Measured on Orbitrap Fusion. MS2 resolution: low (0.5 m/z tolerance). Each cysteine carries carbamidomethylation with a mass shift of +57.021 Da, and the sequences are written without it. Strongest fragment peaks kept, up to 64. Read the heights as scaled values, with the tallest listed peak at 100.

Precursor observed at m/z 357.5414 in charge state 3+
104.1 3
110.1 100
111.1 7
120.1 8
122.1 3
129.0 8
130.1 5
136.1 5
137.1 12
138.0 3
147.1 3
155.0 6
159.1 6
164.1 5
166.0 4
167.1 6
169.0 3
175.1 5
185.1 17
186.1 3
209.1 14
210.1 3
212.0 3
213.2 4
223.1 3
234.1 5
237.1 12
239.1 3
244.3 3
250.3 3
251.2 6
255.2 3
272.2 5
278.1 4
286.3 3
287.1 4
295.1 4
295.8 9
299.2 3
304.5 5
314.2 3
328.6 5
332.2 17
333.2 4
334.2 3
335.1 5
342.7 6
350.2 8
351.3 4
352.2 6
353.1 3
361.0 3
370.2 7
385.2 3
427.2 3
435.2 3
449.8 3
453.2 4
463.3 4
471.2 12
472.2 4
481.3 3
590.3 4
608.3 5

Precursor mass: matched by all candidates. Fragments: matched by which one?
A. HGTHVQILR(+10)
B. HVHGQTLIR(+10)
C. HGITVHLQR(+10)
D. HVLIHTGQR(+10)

Best fit: D

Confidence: confident
Peak annotations: 110.1 = immonium H, 185.1 = y1+, 209.1 = a2+, 237.1 = b2+, 295.8 = y5-H2O++, 332.2 = b3-H2O+, 350.2 = b3+, 370.2 = y3+, 463.3 = b4+, 471.2 = y4+, 472.2 = y4+ iso1, 608.3 = y5+